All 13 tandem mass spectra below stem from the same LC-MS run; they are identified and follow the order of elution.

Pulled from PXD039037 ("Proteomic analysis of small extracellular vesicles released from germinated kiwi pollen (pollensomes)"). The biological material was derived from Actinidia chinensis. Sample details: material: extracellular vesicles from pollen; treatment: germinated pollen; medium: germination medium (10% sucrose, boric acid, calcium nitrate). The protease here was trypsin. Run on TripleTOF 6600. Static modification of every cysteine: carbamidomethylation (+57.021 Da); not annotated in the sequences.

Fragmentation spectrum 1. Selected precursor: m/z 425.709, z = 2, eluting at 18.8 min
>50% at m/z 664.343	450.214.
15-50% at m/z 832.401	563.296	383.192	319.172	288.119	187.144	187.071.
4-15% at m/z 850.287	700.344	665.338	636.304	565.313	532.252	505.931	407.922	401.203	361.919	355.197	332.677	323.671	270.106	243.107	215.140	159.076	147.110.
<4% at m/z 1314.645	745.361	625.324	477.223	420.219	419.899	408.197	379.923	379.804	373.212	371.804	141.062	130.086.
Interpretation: DATIMGSR (prob. 99%)
Chemical formula: C33H59N11O13S; Precursor neutral mass: 849.403 Da; Order not fixed by the main ion series: D1-A2, G6-R8
Ions assigned: 319.172 (y3), 450.214 (y4), 563.296 (y5), 664.343 (y6), 332.677 (y6 2+), 187.071 (b2), 288.119 (b3), 401.203 (b4), 323.671 (y6-H2O 2+), 270.106 (b3-H2O), 383.192 (b4-H2O), 159.076 (a2), 187.144 (internal TI-CO), 215.140 (internal TI)

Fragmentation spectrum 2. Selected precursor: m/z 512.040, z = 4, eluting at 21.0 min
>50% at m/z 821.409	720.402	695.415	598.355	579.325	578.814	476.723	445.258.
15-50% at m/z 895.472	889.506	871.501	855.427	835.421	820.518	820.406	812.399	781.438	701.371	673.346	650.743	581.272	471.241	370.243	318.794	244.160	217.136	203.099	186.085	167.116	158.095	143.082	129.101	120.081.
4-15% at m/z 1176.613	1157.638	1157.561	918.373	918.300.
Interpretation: LKQNPPPHMLPPPPKPEK (prob. 90%)
Chemical formula: C95H153N25O23S; Precursor neutral mass: 2044.131 Da; Order not fixed by the main ion series: L1-Q3, P5-L10, P14-K18
Ions assigned: 598.355 (y5), 695.415 (y6), 889.506 (y8), 445.258 (y8 2+), 781.438 (y14 2+), 370.243 (b3), 578.814 (b10 2+), 129.101 (y1-H2O), 871.501 (y8-H2O), 895.472 (b8-NH3), 673.346 (internal PPPHML)

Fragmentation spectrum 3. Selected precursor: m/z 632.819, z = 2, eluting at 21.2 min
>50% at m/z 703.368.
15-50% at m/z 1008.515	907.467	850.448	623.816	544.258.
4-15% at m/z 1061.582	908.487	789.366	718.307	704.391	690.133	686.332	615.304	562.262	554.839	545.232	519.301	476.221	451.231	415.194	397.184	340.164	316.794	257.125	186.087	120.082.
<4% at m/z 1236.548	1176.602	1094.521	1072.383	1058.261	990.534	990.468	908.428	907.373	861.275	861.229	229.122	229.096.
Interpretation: AGQTGFPSSGVTR (prob. 90%)
Chemical formula: C53H85N17O19; Precursor neutral mass: 1263.623 Da; Order not fixed by the main ion series: A1-Q3, P7-R13
Ions assigned: 703.368 (y7), 850.448 (y8), 907.467 (y9), 1008.515 (y10), 257.125 (b3), 415.194 (b5), 562.262 (b6), 340.164 (b4-H2O), 397.184 (b5-H2O), 544.258 (b6-H2O), 545.232 (b6-NH3), 623.816 (p-H2O 2+), 186.087 (internal GQ), 120.082 (imm F)

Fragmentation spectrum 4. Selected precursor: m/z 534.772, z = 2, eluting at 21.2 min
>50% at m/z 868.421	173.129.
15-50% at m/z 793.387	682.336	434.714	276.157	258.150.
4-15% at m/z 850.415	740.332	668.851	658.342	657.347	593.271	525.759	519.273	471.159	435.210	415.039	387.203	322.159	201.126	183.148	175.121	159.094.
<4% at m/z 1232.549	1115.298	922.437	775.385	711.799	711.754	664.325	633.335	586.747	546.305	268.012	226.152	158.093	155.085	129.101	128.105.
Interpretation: SIWYKDEK (prob. 99%)
Chemical formula: C50H73N11O15; Precursor neutral mass: 1067.529 Da; Order not fixed by the main ion series: S1-I2, K5-D6
Ions assigned: 276.157 (y2), 519.273 (y4), 682.336 (y5), 868.421 (y6), 434.714 (y6 2+), 201.126 (b2), 387.203 (b3), 793.387 (b6), 922.437 (b7), 129.101 (y1-H2O), 258.150 (y2-H2O), 664.325 (y5-H2O), 850.415 (y6-H2O), 775.385 (b6-H2O), 173.129 (a2), 525.759 (p-H2O 2+), 593.271 (internal WYKD), 159.094 (imm W)

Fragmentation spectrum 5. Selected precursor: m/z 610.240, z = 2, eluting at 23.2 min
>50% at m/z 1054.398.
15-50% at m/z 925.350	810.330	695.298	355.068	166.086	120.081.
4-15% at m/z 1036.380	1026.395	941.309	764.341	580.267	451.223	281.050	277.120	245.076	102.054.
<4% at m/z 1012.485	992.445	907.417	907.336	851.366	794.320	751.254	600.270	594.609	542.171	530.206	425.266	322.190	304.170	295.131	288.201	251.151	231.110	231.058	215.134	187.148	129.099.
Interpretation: HIAEEDDDEF (prob. 99%)
Chemical formula: C51H70N12O23; Precursor neutral mass: 1218.465 Da; Order not fixed by the main ion series: H1-I2
Ions assigned: 166.086 (y1), 295.131 (y2), 251.151 (b2), 322.190 (b3), 451.223 (b4), 580.267 (b5), 695.298 (b6), 810.330 (b7), 925.350 (b8), 1054.398 (b9), 277.120 (y2-H2O), 751.254 (y6-H2O), 907.336 (b8-H2O), 1036.380 (b9-H2O), 1026.395 (a9), 245.076 (internal ED), 102.054 (imm E), 120.081 (imm F)

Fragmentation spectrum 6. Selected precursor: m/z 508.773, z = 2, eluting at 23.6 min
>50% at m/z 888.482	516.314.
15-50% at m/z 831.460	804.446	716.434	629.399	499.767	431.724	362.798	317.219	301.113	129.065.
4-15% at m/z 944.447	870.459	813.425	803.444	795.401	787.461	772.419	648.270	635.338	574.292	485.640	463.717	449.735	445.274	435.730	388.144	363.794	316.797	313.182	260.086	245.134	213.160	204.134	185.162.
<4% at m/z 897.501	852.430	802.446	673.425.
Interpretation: GAGDSLAQLGK (prob. 99%)
Chemical formula: C42H73N13O16; Precursor neutral mass: 1015.531 Da; Order not fixed by the main ion series: G1-A2, G10-K11
Ions assigned: 204.134 (y2), 317.219 (y3), 445.274 (y4), 516.314 (y5), 629.399 (y6), 716.434 (y7), 831.460 (y8), 888.482 (y9), 129.065 (b2), 301.113 (b4), 388.144 (b5), 813.425 (b9), 870.459 (y9-H2O), 435.730 (y9-H2O 2+), 795.401 (b9-H2O), 852.430 (b10-H2O), 499.767 (p-H2O 2+), 260.086 (internal GDS)

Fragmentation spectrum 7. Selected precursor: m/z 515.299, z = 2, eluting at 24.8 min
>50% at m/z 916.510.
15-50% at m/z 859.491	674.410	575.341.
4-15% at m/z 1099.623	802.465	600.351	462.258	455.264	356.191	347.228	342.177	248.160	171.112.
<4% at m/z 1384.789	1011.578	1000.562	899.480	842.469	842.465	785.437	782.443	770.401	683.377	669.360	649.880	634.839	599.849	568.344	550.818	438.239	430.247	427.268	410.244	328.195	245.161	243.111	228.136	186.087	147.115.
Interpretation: IGGQVLDVTK (prob. 99%)
Chemical formula: C45H80N12O15; Precursor neutral mass: 1028.583 Da; Order not fixed by the main ion series: none
Ions assigned: 147.115 (y1), 248.160 (y2), 347.228 (y3), 462.258 (y4), 575.341 (y5), 674.410 (y6), 802.465 (y7), 859.491 (y8), 430.247 (y8 2+), 916.510 (y9), 171.112 (b2), 228.136 (b3), 356.191 (b4), 455.264 (b5), 568.344 (b6), 683.377 (b7), 782.443 (b8), 785.437 (y7-NH3), 842.465 (y8-NH3), 899.480 (y9-NH3), 438.239 (b5-NH3), 427.268 (a5), 186.087 (internal GQ), 243.111 (internal GGQ), 342.177 (internal GGQV)

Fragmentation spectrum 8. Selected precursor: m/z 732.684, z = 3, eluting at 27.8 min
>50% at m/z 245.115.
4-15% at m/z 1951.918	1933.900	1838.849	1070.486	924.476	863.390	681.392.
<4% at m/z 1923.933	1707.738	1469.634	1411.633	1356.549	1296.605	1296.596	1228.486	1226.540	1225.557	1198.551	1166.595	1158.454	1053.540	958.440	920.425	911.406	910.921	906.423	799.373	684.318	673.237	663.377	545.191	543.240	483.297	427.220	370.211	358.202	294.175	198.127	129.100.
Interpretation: GPSKPTIDQEGDADGEQIIPE (prob. 99%)
Chemical formula: C92H146N24O38; Precursor neutral mass: 2195.030 Da; Order not fixed by the main ion series: G1-K4, P5-I7, D8-Q9, G11-D12, G15-Q17, P20-E21
Ions assigned: 245.115 (y2), 358.202 (y3), 370.211 (b4), 681.392 (b7), 924.476 (b9), 1053.540 (b10), 1225.557 (b12), 1296.605 (b13), 1411.633 (b14), 863.390 (b17 2+), 1838.849 (b18), 1951.918 (b19), 663.377 (b7-H2O), 1707.738 (b17-H2O), 910.921 (b18-H2O 2+), 911.406 (b18-NH3 2+), 1933.900 (b19-H2O), 1923.933 (a19), 427.220 (internal PTID), 684.318 (internal PTIDQE)

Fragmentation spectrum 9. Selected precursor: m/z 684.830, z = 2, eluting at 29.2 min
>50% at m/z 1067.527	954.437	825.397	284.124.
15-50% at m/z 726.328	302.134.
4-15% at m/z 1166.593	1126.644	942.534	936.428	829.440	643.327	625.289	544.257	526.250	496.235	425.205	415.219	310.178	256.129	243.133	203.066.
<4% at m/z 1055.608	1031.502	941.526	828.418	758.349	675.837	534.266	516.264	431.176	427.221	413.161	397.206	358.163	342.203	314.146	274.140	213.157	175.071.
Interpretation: DSVLEVTEADYK (prob. 99%)
Chemical formula: C59H93N13O24; Precursor neutral mass: 1367.645 Da; Order not fixed by the main ion series: D1-S2, Y11-K12
Ions assigned: 310.178 (y2), 425.205 (y3), 496.235 (y4), 625.289 (y5), 726.328 (y6), 825.397 (y7), 954.437 (y8), 1067.527 (y9), 534.266 (y9 2+), 1166.593 (y10), 203.066 (b2), 302.134 (b3), 415.219 (b4), 544.257 (b5), 643.327 (b6), 936.428 (y8-H2O), 284.124 (b3-H2O), 397.206 (b4-H2O), 526.250 (b5-H2O), 175.071 (a2), 274.140 (a3), 516.264 (a5), 243.133 (internal LE), 342.203 (internal VLE)

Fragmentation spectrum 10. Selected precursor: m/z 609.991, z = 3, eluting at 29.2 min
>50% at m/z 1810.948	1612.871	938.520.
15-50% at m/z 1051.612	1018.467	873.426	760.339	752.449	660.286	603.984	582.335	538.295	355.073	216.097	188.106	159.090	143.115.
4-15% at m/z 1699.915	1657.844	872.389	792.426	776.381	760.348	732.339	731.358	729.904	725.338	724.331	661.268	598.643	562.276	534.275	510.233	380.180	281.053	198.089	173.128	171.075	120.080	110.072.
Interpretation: QSPGGHNVIWGLHNALK (prob. 90%)
Chemical formula: C82H126N26O22; Precursor neutral mass: 1826.951 Da; Order not fixed by the main ion series: P3-G4, G5-V8, G11-L12, H13-K17
Ions assigned: 582.335 (y5), 752.449 (y7), 938.520 (y8), 1051.612 (y9), 729.904 (y13 2+), 1612.871 (y15), 538.295 (y15 3+), 1699.915 (y16), 216.097 (b2), 198.089 (b2-H2O), 660.286 (b7-H2O), 661.268 (b7-NH3), 760.339 (b8-NH3), 380.180 (b8-H2O 2+), 873.426 (b9-NH3), 776.381 (b15-NH3 2+), 188.106 (a2), 603.984 (p-H2O 3+), 562.276 (internal PGGHNV), 110.072 (imm H), 159.090 (imm W)

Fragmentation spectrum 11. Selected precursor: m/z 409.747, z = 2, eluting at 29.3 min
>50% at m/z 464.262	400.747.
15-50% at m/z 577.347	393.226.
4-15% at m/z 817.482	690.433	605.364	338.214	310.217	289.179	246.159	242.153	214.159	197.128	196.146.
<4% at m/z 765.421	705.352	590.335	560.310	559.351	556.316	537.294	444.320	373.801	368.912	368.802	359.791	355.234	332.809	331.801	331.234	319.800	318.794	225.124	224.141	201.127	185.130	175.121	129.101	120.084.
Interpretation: QLIAFAR (prob. 99%)
Chemical formula: C38H63N11O9; Precursor neutral mass: 817.479 Da; Order not fixed by the main ion series: none
Ions assigned: 175.121 (y1), 246.159 (y2), 393.226 (y3), 464.262 (y4), 577.347 (y5), 289.179 (y5 2+), 690.433 (y6), 242.153 (b2), 355.234 (b3), 224.141 (b2-H2O), 225.124 (b2-NH3), 338.214 (b3-NH3), 556.316 (b5-NH3), 214.159 (a2), 400.747 (p-H2O 2+), 185.130 (internal IA)

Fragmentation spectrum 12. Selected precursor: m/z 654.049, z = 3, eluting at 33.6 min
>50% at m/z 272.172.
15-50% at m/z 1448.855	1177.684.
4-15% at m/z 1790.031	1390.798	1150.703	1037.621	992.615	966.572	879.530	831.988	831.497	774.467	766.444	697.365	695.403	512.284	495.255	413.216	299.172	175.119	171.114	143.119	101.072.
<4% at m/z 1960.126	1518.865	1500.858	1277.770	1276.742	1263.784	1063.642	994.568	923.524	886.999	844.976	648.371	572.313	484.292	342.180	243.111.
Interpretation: AVQNVNAIIAPALIGKDPR (prob. 99%)
Chemical formula: C87H150N26O25; Precursor neutral mass: 1959.125 Da; Order not fixed by the main ion series: A1-V2, N6-A7, P11-I14, G15-D17
Ions assigned: 175.119 (y1), 272.172 (y2), 572.313 (y5), 966.572 (y9), 1037.621 (y10), 1150.703 (y11), 1263.784 (y12), 1448.855 (y14), 774.467 (y15 2+), 831.497 (y16 2+), 1790.031 (y17), 171.114 (b2), 299.172 (b3), 413.216 (b4), 512.284 (b5), 697.365 (b7), 923.524 (b9), 994.568 (b10), 844.976 (b17 2+), 886.999 (y17-NH3 2+), 495.255 (b5-NH3), 143.119 (a2), 648.371 (p-NH3 3+), 1960.126 (p), 243.111 (internal QN), 342.180 (internal VQN), 101.072 (imm Q)

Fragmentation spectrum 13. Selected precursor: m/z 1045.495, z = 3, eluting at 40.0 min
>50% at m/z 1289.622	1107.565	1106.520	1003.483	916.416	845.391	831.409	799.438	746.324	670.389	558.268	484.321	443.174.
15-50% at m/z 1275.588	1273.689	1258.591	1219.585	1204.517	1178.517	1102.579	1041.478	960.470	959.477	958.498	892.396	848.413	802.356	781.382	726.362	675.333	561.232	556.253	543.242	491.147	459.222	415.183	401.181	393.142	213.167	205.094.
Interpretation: VIETDPPEYCVVAPDTEIFCEGEPVLR (prob. 90%)
Chemical formula: C138H212N32O47S2; Precursor neutral mass: 3133.463 Da; Order not fixed by the main ion series: V1-D5, P6-C10, V11-A13, P14-I18, G22-E23, P24-R27
Ions assigned: 484.321 (y4), 670.389 (y6), 799.438 (y7), 959.477 (y8), 1106.520 (y9), 831.409 (y14 2+), 558.268 (b5), 1204.517 (b10), 443.174 (internal ETDP)